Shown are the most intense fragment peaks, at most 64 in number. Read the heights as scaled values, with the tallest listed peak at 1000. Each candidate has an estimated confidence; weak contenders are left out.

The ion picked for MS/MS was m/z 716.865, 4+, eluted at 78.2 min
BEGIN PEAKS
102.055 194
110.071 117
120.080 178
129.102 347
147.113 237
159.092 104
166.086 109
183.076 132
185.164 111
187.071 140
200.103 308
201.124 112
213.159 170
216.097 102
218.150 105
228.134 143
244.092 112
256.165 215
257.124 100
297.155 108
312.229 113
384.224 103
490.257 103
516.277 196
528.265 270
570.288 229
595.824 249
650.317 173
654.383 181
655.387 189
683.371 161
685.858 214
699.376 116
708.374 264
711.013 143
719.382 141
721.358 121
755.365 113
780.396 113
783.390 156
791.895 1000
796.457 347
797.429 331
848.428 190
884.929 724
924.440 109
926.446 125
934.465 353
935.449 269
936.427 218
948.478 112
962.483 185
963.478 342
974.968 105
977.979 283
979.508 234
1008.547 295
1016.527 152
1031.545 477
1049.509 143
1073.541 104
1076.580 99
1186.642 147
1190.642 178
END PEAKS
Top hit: AQGVDVINLSVGEPDFNTPDHIKEAAK
Confidence: 99%
Modified residues: none
Molecular formula: C125H198N34O43
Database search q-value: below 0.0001
Precursor neutral mass: 2863.431 Da
Residues the ladder does not order: A1-Q2, V4-V6, N8-L9, G12-E13, P14-D15, F16-T18, P19-A25
Annotation: 791.895 [y14++] | 884.929 [y16++] | 934.465 [y17++] | 129.102 [y1-H2O] | 200.103 [b2] | 1008.547 [y9] | 977.979 [y18++] | 528.265 [y14+++] | 147.113 [y1] | 570.288 [b6] | 685.858 [y12++] | 102.055 [imm. E] | 120.080 [imm. F] | 213.159 [int VI] | 683.371 [b7] | 228.134 [int IN] | 187.071 [int GE] | 183.076 [b2-NH3] | 110.071 [imm. H] | 201.124 [y2-NH3] | 185.164 [int VI-CO] | 218.150 [y2] | 216.097 [int NT] | 257.124 [b3]

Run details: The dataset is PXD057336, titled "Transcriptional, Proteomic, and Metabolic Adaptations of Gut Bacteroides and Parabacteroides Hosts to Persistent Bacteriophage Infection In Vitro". The digest was prepared with trypsin. Instrument: Orbitrap Exploris 480, HCD.